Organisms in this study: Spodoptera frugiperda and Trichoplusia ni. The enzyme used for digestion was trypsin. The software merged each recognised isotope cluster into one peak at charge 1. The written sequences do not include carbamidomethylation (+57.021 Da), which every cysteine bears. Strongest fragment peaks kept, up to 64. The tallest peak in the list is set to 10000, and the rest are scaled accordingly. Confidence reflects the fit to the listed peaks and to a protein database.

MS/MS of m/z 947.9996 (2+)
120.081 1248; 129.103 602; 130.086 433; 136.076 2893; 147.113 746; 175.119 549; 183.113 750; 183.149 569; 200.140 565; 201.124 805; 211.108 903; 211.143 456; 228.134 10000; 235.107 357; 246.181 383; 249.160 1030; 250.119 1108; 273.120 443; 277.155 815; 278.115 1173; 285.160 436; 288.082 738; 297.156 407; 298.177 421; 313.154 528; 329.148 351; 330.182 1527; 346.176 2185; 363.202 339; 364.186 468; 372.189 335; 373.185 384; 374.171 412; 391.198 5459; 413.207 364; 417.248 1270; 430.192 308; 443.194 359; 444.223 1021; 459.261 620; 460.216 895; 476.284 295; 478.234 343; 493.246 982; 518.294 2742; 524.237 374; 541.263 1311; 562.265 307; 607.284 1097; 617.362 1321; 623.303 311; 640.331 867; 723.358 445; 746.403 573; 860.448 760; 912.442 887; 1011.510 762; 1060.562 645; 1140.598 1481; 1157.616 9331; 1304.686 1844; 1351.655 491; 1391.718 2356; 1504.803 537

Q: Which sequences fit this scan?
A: LNYLSFPLSNEVTGNVK [0.99]

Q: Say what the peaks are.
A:
147.113,y1+
246.181,y2+
417.248,y4+
518.294,y5+
617.362,y6+
746.403,y7+
860.448,y8+
1060.562,y10+
1157.616,y11+
1304.686,y12+
1391.718,y13+
1504.803,y14+
228.134,b2+
391.198,b3+
129.103,y1-H2O+
130.086,y1-NH3+
1140.598,y11-NH3+
211.108,b2-NH3+
373.185,b3-H2O+
374.171,b3-NH3+
200.140,a2+
363.202,a3+
183.113,internal-LS-H2O
183.149,internal-PL-CO
201.124,internal-LS
211.143,internal-PL
235.107,internal-SF
249.160,internal-YL-CO
250.119,internal-NY-CO
273.120,internal-TGN
277.155,internal-YL
278.115,internal-NY
298.177,internal-PLS
346.176,internal-YLS-H2O
364.186,internal-YLS
372.189,internal-VTGN
430.192,internal-SNEV
478.234,internal-NYLS
541.263,internal-PLSNE
640.331,internal-PLSNEV
120.081,immonium F
136.076,immonium Y